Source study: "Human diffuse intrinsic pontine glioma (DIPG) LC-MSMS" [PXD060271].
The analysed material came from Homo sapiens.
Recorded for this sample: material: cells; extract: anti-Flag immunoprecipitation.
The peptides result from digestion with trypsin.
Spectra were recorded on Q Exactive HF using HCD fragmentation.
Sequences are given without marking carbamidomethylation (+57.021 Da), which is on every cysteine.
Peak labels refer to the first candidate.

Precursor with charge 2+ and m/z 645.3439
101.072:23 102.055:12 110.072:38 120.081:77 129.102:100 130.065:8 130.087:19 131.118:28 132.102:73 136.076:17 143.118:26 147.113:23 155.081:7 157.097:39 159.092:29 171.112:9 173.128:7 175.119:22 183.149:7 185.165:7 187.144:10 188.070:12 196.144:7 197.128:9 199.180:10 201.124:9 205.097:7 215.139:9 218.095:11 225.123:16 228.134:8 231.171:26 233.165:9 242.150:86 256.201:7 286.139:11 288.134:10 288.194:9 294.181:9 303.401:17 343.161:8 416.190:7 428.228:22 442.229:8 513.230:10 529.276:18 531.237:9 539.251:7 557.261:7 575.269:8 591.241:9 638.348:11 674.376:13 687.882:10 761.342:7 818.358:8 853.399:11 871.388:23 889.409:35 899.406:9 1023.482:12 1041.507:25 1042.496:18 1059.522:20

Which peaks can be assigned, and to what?
imm Q: 101.07
y1+: 132.10
imm W: 159.09
b2-NH3+: 225.12
int. GLG: 228.13
y2+: 231.17
b2+: 242.15
int. DGL: 286.14
y3+: 288.19
int. DGLG: 343.16
int. QWT: 416.19
b3+: 428.23
b4+: 529.28
y7+: 674.38
b8-H2O+: 871.39
b8+: 889.41
b10-H2O+: 1041.51
b10-NH3+: 1042.50
b10+: 1059.52

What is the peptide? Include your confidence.
LQWTSTDGLGVL (99%)